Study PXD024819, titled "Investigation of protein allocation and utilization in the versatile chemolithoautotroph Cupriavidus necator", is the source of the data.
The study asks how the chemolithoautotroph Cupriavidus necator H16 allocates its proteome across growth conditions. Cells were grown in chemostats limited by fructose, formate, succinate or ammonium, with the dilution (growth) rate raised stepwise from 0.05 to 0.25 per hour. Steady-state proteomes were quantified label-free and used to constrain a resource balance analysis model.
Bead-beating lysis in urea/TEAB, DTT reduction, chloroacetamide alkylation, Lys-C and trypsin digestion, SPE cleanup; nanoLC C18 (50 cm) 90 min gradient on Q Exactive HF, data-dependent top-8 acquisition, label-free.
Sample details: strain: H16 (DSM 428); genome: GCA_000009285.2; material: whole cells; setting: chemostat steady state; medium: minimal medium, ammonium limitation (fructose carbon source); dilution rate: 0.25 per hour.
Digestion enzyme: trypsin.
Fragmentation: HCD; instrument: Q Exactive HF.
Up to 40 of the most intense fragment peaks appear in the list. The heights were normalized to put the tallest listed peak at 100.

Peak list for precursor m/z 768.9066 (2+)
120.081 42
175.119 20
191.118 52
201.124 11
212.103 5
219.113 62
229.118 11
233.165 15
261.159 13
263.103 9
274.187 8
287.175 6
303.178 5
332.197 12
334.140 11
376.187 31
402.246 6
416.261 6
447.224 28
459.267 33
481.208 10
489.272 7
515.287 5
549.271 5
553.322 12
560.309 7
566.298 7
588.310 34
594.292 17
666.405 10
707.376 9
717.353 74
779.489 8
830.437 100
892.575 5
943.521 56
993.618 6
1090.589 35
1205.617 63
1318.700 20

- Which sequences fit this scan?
  AFIDFLLEEGQVR 99%

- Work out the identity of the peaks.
  830.437 [y7], 717.353 [y6], 1205.617 [y10], 219.113 [b2], 943.521 [y8], 191.118 [a2], 120.081 [immonium F], 1090.589 [y9], 588.310 [y5], 459.267 [y4], 376.187 [FID internal], 447.224 [b4], 1318.700 [y11], 175.119 [y1], 594.292 [b5], 233.165 [FI-CO internal], 261.159 [FI internal], 332.197 [b3], 229.118 [ID internal], 201.124 [ID-CO internal], 707.376 [b6], 263.103 [DF internal], 274.187 [y2], 566.298 [a5], 489.272 [IDFL internal], 402.246 [y3]